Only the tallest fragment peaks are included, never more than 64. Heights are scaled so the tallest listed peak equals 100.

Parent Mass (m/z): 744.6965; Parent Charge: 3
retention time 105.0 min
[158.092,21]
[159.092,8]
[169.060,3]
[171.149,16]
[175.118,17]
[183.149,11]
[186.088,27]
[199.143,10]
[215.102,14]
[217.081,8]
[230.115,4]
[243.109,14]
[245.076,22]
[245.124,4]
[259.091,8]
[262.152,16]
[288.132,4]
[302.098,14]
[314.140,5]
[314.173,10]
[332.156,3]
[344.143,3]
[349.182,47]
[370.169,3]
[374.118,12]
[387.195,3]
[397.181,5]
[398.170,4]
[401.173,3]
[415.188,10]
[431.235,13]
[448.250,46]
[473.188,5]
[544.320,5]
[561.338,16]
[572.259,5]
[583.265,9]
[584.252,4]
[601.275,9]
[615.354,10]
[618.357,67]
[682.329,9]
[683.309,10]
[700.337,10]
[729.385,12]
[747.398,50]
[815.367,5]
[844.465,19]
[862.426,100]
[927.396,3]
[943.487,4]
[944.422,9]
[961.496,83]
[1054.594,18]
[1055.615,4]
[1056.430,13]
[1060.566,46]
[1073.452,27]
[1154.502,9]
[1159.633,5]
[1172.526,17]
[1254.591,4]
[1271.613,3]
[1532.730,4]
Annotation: 158.09 = a2; 159.09 = immonium W; 169.06 = b2-17; 171.15 = int. VV-28; 175.12 = y1; 186.09 = b2; 199.14 = int. VV; 215.10 = int. VD; 217.08 = int. DE-28; 230.12 = int. GAT; 243.11 = b3; 245.08 = int. DE; 245.12 = y2-17; 259.09 = int. EE; 262.15 = y2; 288.13 = int. TW; 302.10 = int. DEG; 314.14 = b4; 314.17 = int. VVD; 332.16 = y3-17; 344.14 = int. VDE; 349.18 = y3; 374.12 = int. DEE; 397.18 = b5-18; 398.17 = b5-17; 415.19 = b5; 448.25 = y4; 473.19 = int. VDEE; 561.34 = y5; 583.27 = b6-18; 584.25 = b6-17; 601.28 = b6; 618.36 = y6; 682.33 = b7-18; 683.31 = b7-17; 700.34 = b7; 729.39 = y7-18; 747.40 = y7; 815.37 = b8; 862.43 = y8; 927.40 = b9-17; 943.49 = y9-18; 944.42 = b9; 961.50 = y9; 1056.43 = b10-17; 1060.57 = y10; 1073.45 = b10; 1154.50 = b11-18; 1159.63 = y11; 1172.53 = b11; 1532.73 = y14
Putative peptide: NAGATWVDEEVVVDEGLVSSR - secure, 99%
Modified residues: none
Molecular formula: C95H150N26O36
Calculated monoisotopic mass: 2231.0706 Da
Bonds covered: 19 of 20
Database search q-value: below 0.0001
Precursor neutral mass: 2231.068 Da
Order not fixed by the main ion series: N1-A2

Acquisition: Taxon: Microbacterium sp. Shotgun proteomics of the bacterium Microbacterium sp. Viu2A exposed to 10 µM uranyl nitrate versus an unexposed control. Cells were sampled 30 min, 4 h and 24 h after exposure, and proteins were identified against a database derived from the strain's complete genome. Sample conditions: strain: Viu2A. Proteins were subjected to digestion with trypsin. Data were collected on Q Exactive HF.